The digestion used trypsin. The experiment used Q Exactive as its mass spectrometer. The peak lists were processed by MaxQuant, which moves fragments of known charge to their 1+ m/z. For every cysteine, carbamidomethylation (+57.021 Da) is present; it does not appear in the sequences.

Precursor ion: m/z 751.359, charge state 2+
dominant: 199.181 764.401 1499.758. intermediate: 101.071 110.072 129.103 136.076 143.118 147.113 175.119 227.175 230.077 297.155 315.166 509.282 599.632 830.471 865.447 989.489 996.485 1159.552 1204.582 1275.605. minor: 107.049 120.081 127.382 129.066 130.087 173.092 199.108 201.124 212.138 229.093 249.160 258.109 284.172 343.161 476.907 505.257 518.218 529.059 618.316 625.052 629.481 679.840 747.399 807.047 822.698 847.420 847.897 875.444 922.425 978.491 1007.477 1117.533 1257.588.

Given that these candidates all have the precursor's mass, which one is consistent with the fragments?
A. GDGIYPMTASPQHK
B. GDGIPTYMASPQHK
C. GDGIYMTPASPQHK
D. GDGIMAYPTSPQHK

Chosen: C (GDGIYMTPASPQHK). Matched fragment ions of the b and y series: 7 for A, 6 for B, 9 for C and 6 for D.

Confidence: 99%
Fragment annotation:
101.07,Q immonium
110.07,H immonium
129.10,y1-H2O+
130.09,y1-NH3+
136.08,Y immonium
147.11,y1+
230.08,b3+
284.17,y2+
315.17,a4+
343.16,b4+
509.28,y4+
764.40,y7+
865.45,y8+
978.49,y9-H2O+
996.49,y9+
1159.55,y10+